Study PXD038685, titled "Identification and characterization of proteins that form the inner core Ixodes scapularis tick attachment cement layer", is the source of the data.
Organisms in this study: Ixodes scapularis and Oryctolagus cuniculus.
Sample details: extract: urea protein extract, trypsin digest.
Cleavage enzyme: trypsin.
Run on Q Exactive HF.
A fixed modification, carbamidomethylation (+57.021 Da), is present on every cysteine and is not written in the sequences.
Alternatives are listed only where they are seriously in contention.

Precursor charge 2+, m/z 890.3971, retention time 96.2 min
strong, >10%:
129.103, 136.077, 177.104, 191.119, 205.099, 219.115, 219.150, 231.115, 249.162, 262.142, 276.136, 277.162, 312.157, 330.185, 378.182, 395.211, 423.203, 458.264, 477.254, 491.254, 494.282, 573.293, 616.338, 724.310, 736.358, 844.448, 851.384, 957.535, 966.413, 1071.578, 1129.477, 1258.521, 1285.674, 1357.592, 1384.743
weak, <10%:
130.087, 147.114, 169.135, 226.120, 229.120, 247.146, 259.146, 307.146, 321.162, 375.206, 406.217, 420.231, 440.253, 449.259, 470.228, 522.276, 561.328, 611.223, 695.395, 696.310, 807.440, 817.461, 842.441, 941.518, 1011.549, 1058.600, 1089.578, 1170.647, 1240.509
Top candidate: GFAFVEYDDYDPVDK (0.99)
Formula: C83H110N16O28
Share of listed intensity explained: 60%
Bonds covered: 12 of 14
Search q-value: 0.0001
Order taken from the database: G1-F2, P12-V13
Ion assignments: 129.103 [y1-H2O]; 130.087 [y1-NH3]; 136.077 [imm. Y]; 147.114 [y1]; 177.104 [a2]; 191.119 [internal FA-CO]; 205.099 [b2]; 219.115 [internal FA]; 219.150 [internal FV-CO]; 229.120 [internal VE]; 247.146 [internal FV]; 262.142 [y2]; 276.136 [b3]; 312.157 [internal DPV]; 395.211 [a4]; 423.203 [b4]; 440.253 [y4-H2O]; 458.264 [y4]; 494.282 [a5]; 522.276 [b5]; 573.293 [y5]; 736.358 [y6]; 851.384 [y7]; 966.413 [y8]; 1129.477 [y9]; 1240.509 [y10-H2O]; 1258.521 [y10]; 1357.592 [y11]